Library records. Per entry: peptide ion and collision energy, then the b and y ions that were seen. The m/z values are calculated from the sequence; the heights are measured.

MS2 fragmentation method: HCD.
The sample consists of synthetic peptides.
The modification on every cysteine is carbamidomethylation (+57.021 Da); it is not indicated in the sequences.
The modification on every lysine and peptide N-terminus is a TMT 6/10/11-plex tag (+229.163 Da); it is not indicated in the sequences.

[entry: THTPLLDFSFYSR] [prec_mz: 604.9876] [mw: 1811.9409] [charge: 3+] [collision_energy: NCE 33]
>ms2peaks
175.119  0.070 <y1>
234.642  0.130 <b2 2+>
285.166  0.280 <b3 2+>
331.218  0.090 <b1>
333.692  0.120 <b4 2+>
390.234  0.570 <b5 2+>
425.214  0.140 <y3>
446.776  0.090 <b6 2+>
468.277  0.410 <b2>
504.290  0.360 <b7 2+>
569.324  0.660 <b3>
572.283  0.210 <y4>
622.819  0.100 <y10 2+>
659.315  0.510 <y5>
673.343  0.030 <y11 2+>
779.461  0.170 <b5>
806.383  0.650 <y6>
921.410  1.000 <y7>
1007.572  0.050 <b7>
1034.494  0.680 <y8>
1147.578  0.180 <y9>
1244.631  0.180 <y10>
END

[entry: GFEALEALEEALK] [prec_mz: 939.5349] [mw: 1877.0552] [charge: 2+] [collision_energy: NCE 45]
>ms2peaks
287.192  0.420 <b1>
376.276  0.530 <y1>
434.260  0.400 <b2>
489.360  0.190 <y2>
560.397  0.190 <y3>
563.303  1.000 <b3>
634.340  0.870 <b4>
689.440  0.130 <y4>
747.424  0.430 <b5>
818.482  0.090 <y5>
876.466  0.610 <b6>
931.566  0.040 <y6>
947.504  0.340 <b7>
1002.603  0.050 <y7>
1060.588  0.090 <b8>
1131.646  0.030 <y8>
1189.630  0.080 <b9>
1318.673  0.030 <b10>
END

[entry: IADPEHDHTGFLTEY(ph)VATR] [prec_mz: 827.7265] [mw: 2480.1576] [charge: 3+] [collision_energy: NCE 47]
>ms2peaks
175.119  0.230 <y1>
276.167  0.080 <y2>
343.254  0.280 <b1>
347.204  0.080 <y3>
414.291  0.180 <b2>
446.272  0.040 <y4>
446.740  0.020 <b6 2+>
504.253  0.050 <b7 2+>
529.318  1.000 <b3>
572.783  0.020 <b8 2+>
626.371  0.030 <b4>
651.817  0.020 <b10 2+>
689.302  0.050 <y5>
755.414  0.150 <b5>
818.344  0.010 <y6>
892.473  0.010 <b6>
919.392  0.030 <y7>
1007.500  0.030 <b7>
1032.476  0.020 <y8>
1236.566  0.010 <y10>
END

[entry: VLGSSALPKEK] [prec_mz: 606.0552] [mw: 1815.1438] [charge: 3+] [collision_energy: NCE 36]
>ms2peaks
329.239  0.620 <b1>
376.276  0.230 <y1>
442.323  0.230 <b2>
480.318  1.000 <y4 2+>
499.344  0.090 <b3>
505.318  0.120 <y2>
536.860  0.190 <y5 2+>
572.379  0.070 <y6 2+>
586.376  0.080 <b4>
615.895  0.070 <y7 2+>
656.424  0.080 <b9 2+>
659.411  0.070 <y8 2+>
673.408  0.150 <b5>
687.922  0.300 <y9 2+>
720.945  0.090 <b10 2+>
744.464  0.780 <y10 2+>
857.529  0.220 <b7>
862.576  0.040 <y3>
959.629  0.370 <y4>
1072.713  0.040 <y5>
1143.750  0.020 <y6>
1230.782  0.020 <y7>
1317.814  0.010 <y8>
END

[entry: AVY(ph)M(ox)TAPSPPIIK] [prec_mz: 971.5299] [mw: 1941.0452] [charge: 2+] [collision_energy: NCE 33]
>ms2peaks
301.207  0.440 <b1>
376.276  0.880 <y1>
400.276  0.370 <b2>
489.360  0.410 <y2>
602.444  0.040 <y3>
643.305  0.210 <b3>
699.497  0.130 <y4>
790.341  0.080 <b4>
796.549  1.000 <y5>
883.581  0.080 <y6>
891.388  0.100 <b5>
962.426  0.300 <b6>
980.634  0.880 <y7>
1051.671  0.170 <y8>
1146.510  0.120 <b8>
1152.719  0.090 <y9>
1299.754  0.020 <y10>
1453.700  0.030 <b11>
1542.784  0.030 <y11>
1566.784  0.050 <b12>
1641.852  0.020 <y12>
END

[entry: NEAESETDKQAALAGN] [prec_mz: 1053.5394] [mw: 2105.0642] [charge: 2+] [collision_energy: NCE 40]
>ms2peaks
133.061  0.050 <y1>
261.119  0.060 <y3>
344.213  0.710 <b1>
473.256  0.990 <b2>
544.293  0.540 <b3>
673.335  0.690 <b4>
731.875  0.450 <b9 2+>
760.367  0.290 <b5>
781.897  0.440 <y13 2+>
795.904  0.990 <b10 2+>
817.415  0.410 <y14 2+>
831.423  1.000 <b11 2+>
866.941  0.710 <b12 2+>
889.410  0.330 <b6>
923.483  0.210 <b13 2+>
959.002  0.080 <b14 2+>
990.458  0.160 <b7>
1001.594  0.140 <y8>
1105.485  0.620 <b8>
END